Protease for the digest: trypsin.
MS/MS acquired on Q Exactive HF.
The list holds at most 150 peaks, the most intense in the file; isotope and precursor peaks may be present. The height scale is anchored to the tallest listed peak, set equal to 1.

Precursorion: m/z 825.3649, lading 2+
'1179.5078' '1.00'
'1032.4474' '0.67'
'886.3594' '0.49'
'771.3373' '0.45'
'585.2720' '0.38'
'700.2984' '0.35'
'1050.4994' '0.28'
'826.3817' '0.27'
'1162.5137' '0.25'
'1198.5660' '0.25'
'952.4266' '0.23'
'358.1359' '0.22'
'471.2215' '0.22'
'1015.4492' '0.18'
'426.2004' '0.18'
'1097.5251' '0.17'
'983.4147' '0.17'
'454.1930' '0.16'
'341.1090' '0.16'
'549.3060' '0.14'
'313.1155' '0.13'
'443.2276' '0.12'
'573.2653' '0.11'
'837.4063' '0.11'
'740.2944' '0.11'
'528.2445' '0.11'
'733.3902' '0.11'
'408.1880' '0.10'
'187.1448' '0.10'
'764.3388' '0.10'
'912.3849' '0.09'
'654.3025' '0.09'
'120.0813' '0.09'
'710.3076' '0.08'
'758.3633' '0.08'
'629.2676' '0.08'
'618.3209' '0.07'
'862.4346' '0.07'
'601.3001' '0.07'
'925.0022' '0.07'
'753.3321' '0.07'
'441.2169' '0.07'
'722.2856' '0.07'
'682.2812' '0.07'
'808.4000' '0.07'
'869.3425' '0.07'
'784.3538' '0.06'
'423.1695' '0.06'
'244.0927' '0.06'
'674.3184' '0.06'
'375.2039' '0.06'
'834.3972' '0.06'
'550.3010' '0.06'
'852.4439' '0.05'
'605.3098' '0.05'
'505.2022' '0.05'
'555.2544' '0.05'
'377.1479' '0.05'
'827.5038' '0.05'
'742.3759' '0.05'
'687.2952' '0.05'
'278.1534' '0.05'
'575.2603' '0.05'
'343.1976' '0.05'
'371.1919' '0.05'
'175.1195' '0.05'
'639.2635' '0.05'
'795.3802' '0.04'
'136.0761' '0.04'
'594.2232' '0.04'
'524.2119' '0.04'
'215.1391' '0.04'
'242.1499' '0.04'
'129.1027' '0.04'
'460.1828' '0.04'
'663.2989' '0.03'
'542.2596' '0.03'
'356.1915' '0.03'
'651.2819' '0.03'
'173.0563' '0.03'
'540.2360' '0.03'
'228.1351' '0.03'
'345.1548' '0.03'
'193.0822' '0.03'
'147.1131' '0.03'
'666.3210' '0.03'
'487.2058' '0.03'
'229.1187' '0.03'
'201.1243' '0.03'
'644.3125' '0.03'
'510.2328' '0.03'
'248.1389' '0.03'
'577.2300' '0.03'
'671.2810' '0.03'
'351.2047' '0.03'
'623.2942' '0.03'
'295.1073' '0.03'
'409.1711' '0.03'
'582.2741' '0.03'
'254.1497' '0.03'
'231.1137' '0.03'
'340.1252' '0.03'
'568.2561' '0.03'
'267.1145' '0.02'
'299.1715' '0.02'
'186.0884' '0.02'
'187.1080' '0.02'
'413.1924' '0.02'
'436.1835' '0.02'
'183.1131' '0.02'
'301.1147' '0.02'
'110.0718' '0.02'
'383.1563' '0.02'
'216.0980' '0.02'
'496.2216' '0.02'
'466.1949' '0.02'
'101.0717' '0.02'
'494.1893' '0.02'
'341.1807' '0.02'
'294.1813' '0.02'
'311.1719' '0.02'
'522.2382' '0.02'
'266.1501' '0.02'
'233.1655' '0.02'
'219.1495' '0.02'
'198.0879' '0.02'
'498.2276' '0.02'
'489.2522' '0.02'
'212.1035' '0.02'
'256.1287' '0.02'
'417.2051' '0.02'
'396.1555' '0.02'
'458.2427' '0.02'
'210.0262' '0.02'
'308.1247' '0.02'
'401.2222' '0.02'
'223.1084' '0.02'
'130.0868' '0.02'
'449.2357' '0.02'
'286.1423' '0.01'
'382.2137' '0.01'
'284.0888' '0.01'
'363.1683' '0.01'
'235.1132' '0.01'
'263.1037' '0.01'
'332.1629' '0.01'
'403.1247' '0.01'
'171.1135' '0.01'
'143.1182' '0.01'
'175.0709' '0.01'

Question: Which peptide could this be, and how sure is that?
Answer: N(deam)GANLFFDANGSYMK (near certain)

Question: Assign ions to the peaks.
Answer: 120.0813 imm(F); 129.1027 y1-H2O; 130.0868 y1-NH3; 136.0761 imm(Y); 147.1131 y1; 173.0563 b2; 216.0980 a3; 244.0927 b3; 278.1534 y2; 299.1715 int ANL; 301.1147 int DAN; 308.1247 int GSY; 340.1252 b4-H2O; 341.1090 b4-NH3; 356.1915 int GANL; 358.1359 b4; 375.2039 int NLF; 441.2169 y3; 443.2276 a5; 454.1930 b5-NH3; 471.2215 b5; 528.2445 y4; 585.2720 y5; 682.2812 y6-NH3; 1032.4474 y9; 1179.5078 y10

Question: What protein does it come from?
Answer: Lengsin (BN1205_020740, B6KDM7, Toxoplasma gondii), residues 387 to 401.